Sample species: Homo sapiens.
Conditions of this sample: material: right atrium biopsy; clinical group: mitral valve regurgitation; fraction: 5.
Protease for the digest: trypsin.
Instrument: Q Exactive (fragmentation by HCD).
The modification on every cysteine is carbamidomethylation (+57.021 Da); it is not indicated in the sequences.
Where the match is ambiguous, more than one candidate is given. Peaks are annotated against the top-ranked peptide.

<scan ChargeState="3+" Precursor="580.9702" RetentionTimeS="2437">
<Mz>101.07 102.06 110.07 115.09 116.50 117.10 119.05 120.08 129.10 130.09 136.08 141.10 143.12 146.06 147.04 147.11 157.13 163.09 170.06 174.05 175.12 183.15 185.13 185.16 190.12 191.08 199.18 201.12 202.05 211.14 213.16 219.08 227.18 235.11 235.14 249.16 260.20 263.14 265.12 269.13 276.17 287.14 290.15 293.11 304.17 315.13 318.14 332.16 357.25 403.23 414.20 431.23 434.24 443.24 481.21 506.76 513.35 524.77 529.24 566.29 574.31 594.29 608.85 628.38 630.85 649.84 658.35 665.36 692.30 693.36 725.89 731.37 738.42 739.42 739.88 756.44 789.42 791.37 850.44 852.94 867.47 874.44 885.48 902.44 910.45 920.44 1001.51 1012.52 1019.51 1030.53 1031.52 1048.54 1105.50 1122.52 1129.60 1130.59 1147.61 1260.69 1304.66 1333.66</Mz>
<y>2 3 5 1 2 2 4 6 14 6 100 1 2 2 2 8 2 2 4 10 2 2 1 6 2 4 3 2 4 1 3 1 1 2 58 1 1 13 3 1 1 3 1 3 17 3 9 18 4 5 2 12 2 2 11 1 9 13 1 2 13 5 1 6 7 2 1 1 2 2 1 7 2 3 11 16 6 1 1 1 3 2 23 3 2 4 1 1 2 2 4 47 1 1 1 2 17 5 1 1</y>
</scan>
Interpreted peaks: imm(Q) = 101.07, imm(E) = 102.06, y1-H2O = 129.10, y1-NH3 = 130.09, imm(Y) = 136.08, y1 = 147.11, int(PL-CO) = 183.15, int(LV-CO) = 185.16, int(PL) = 211.14, int(LV) = 213.16, a2 = 235.14, y2 = 260.20, b2 = 263.14, int(YE-CO) = 265.12, int(VW[Dioxidation]-CO) = 290.15, int(YE) = 293.11, int(W[Dioxidation]L-CO) = 304.17, int(VW[Dioxidation]) = 318.14, int(W[Dioxidation]L) = 332.16, y3 = 357.25, int(VW[Dioxidation]L) = 431.23, y7-H2O++ = 434.24, y7++ = 443.24, b3 = 481.21, y4 = 513.35, y8++ = 524.77, int(EQDR) = 529.24, a4 = 566.29, y9++ = 574.31, b4 = 594.29, y5 = 628.38, y10++ = 630.85, a5 = 665.36, b5 = 693.36, y11-NH3++ = 731.37, y6-H2O = 738.42, y11++ = 739.88, y6 = 756.44, y12++ = 789.42, y7-H2O = 867.47, y7 = 885.48, y8-H2O = 1030.53, y8-NH3 = 1031.52, y8 = 1048.54, y9-H2O = 1129.60, y9-NH3 = 1130.59, y9 = 1147.61, y10 = 1260.69
First choice: YVW[Dioxidation]LVYEQDRPLK
Probability correct: 90%
Other candidates: none close
Monoisotopic mass: 1739.8883 Da
Precursor mass error: +0.3 ppm
Intensity explained: 81%
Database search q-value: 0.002
Organism: Homo sapiens
Precursor neutral mass: 1739.889 Da
Order not shown by the fragments: none